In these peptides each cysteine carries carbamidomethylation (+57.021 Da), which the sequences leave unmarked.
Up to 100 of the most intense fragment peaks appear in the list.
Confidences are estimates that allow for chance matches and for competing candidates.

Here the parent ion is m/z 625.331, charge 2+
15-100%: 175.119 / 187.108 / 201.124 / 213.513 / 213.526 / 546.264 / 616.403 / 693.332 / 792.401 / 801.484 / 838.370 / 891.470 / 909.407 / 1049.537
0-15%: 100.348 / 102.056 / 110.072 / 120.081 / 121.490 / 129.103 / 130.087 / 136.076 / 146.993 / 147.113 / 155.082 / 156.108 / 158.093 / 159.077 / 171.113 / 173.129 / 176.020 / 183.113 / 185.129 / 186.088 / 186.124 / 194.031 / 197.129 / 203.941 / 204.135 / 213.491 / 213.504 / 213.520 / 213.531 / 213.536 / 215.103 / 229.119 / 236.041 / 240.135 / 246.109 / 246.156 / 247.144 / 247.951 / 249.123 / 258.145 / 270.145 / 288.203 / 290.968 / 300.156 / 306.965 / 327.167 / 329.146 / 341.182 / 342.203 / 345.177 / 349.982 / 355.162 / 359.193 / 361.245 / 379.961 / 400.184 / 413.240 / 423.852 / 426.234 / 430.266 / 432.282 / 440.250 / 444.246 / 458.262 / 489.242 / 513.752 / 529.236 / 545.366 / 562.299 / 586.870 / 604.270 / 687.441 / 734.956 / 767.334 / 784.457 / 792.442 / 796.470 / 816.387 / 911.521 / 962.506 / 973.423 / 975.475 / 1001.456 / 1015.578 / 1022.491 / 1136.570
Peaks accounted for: {"175.119": "y(1) +R", "246.156": "y(2) +A", "489.242": "y(5) +GGE", "546.264": "y(6) +G", "693.332": "y(7) +F", "792.401": "y(8) +V", "891.470": "y(9) +V", "962.506": "y(10) +A", "1049.537": "y(11) +S", "1136.570": "y(12) +S", "201.124": "b(2) +LS", "359.193": "b(4) +SA", "458.262": "b(5) +V", "158.093": "y(1)-NH3", "529.236": "y(6)-NH3", "183.113": "b(2)-H2O", "270.145": "b(3)-H2O", "341.182": "b(4)-H2O", "440.250": "b(5)-H2O", "173.129": "a(2)", "430.266": "a(5)", "159.077": "int SA", "171.113": "int AV", "240.135": "int SAV-H2O", "246.109": "int SSA", "247.144": "int VF", "258.145": "int SAV", "345.177": "int SSAV", "102.056": "immonium E", "120.081": "immonium F"}
Best match: LSSAVVFGGGEAR
Assignment confidence: 99%
Modified residues: none; Formula: C54H88N16O18; Monoisotopic mass: 1248.6463 Da; Intensity explained: 51%; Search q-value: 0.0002; Protein match: Nibrin (NBN, O60934); Organism: Homo sapiens; Order not fixed by the main ion series: G9-E11

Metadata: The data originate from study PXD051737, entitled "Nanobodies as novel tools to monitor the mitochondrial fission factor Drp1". The sample comes from Homo sapiens. Conditions of this sample: strain: HEK293; material: cell lysate pull-down (bound fraction); extract: nanotrap immunoprecipitation. The peptides result from digestion with trypsin. Source instrument: Q Exactive HF. Processing: isotope clusters collapsed and converted to charge 1; other peaks left as measured.